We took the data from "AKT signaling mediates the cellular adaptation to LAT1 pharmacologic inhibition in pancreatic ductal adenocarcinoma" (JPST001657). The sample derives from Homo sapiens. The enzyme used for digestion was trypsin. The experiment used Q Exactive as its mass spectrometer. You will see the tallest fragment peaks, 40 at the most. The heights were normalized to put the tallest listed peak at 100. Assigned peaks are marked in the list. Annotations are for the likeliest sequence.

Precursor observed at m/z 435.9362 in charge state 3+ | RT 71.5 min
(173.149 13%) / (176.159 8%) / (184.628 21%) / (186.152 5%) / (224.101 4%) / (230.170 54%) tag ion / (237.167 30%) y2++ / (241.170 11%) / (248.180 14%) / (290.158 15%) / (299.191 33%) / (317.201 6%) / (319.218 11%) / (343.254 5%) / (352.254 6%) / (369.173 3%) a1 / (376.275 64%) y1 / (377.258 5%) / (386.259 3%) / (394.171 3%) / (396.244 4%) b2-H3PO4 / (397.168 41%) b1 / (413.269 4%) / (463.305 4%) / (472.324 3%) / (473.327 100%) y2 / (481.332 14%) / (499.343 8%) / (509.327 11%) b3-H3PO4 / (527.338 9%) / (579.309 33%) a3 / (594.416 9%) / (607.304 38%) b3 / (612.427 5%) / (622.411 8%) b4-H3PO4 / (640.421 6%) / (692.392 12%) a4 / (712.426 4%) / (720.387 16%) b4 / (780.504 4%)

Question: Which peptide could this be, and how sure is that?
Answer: (tmt)-S(ph)PILLPK(tmt), 0.99

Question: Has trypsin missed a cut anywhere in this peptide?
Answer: No missed sites.

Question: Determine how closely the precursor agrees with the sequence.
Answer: The theoretical value, m/z 435.9364, yields a relative error of -0.5 ppm.

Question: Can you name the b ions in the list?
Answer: b1, b3 and b4.